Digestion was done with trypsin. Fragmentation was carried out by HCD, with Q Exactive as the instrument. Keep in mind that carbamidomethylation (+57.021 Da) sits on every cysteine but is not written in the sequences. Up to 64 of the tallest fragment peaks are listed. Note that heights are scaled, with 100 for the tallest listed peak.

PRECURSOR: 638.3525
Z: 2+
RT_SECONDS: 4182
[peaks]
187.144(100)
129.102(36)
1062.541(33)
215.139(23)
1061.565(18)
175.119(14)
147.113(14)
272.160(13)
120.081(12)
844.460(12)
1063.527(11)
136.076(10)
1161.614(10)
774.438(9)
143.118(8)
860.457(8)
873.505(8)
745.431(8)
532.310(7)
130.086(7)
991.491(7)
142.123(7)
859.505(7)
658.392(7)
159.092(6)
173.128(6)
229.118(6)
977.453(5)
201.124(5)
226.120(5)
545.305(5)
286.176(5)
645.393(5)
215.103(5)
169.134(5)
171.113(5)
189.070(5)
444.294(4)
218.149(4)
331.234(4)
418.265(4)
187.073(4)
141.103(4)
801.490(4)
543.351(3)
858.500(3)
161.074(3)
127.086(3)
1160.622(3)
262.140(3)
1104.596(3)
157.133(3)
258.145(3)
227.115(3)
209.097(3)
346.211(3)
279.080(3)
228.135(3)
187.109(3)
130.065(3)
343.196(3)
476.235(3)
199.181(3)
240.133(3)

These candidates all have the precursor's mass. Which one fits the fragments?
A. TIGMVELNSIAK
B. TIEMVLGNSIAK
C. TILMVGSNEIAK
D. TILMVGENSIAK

A (TIGMVELNSIAK).

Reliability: confident
Peaks accounted for: 147.113 y1, 218.149 y2, 331.234 y3, 418.265 y4, 532.310 y5, 645.393 y6, 774.438 y7, 873.505 y8, 1061.565 y10, 215.139 b2, 272.160 b3, 129.102 y1-H2O, 130.086 y1-NH3, 201.124 y2-NH3, 187.144 a2, 143.118 internal-IG-CO, 161.074 internal-GM-CO, 171.113 internal-IG, 189.070 internal-GM, 228.135 internal-LN, 229.118 internal-VE